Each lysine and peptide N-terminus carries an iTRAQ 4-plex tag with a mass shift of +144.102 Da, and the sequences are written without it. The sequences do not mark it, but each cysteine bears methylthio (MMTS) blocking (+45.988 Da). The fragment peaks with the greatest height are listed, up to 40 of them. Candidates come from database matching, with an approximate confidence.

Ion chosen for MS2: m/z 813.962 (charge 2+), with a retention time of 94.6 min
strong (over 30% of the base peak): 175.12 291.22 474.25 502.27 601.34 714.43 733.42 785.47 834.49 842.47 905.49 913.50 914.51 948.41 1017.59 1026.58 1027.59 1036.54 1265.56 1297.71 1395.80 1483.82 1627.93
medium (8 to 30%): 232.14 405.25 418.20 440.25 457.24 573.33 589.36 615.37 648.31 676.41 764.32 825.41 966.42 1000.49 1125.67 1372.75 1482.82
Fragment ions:
- 175.12: y_1
- 232.14: b_1
- 440.25: internal-PQTI
- 502.27: b_4
- 601.34: b_5
- 714.43: b_6
- 785.47: b_7
- 842.47: y_7
- 913.50: y_8
- 1026.58: y_9
- 1125.67: y_10
- 1395.80: y_13
Peptide: SVGNVIAPQTIIDR, probability 0.90
Calculated monoisotopic mass: 1625.9223 Da
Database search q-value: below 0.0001
Species: Acidithiobacillus ferrooxidans
Observed mass: 1625.909 Da
Order not shown by the fragments: V2-N4, P8-D13

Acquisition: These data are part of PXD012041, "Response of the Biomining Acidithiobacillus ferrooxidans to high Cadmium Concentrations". The specimen is from Acidithiobacillus ferrooxidans ATCC 53993. Sample conditions: strain: ATCC 53993; material: cells; itraq mix: control (114), adapted to 100 mM CdSO4 (115), 60 min shock in 75 mM CdSO4 (116). Digestion of the proteins employed trypsin. Instrument | TripleTOF 5600.